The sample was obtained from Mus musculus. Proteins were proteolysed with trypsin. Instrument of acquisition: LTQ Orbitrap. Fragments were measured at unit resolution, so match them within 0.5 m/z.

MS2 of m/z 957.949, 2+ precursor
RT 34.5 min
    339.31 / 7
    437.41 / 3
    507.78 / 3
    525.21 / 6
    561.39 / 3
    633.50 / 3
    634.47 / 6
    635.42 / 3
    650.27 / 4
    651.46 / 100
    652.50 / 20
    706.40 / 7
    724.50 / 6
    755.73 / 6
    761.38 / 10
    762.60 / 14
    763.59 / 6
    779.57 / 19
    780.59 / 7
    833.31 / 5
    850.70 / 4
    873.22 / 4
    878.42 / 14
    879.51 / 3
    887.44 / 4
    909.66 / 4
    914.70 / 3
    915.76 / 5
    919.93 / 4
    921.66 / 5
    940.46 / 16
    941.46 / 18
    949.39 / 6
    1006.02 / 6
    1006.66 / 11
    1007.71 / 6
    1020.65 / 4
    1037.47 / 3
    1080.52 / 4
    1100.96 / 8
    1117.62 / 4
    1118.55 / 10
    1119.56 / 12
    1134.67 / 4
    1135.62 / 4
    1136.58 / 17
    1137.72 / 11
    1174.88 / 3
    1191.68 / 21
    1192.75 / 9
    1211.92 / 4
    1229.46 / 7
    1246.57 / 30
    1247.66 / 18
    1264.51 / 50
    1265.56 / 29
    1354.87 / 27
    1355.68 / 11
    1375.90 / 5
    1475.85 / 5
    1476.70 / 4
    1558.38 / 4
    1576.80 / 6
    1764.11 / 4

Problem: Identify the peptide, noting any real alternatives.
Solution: {"SEGDTAYGQQVQPNTWK[Label:13C(6)]": "very high"}

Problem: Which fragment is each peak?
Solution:
339.31 y2
651.46 y5
779.57 y6
878.42 y7
1006.66 y8
1134.67 y9
1191.68 y10
1354.87 y11
914.70 y16(2+)
561.39 b6
724.50 b7
1037.47 b10
1136.58 b11
1264.51 b12
1475.85 b14
1576.80 b15
633.50 y5-H2O
634.47 y5-NH3
1117.62 y9-NH3
706.40 b7-H2O
1118.55 b11-H2O
1119.56 b11-NH3
1246.57 b12-H2O
652.50 y5+i
780.59 y6+i
879.51 y7+i
1007.71 y8+i
1137.72 b11+i
1192.75 y10+i
1265.56 b12+i
1355.68 y11+i
1476.70 b14+i

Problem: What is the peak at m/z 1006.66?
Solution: Ion y8 is the peak at m/z 1006.66: the last 8 residues (QVQPNTWK), charge 1+.

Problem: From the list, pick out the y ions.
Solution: y2, y5, y6, y7, y8, y9, y10, y11 and y16.

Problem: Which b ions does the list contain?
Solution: b6, b7, b10, b11, b12, b14 and b15.

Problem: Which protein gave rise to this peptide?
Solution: Lipoma-preferred partner homolog (Lpp, Q8BFW7), residues 312 to 328.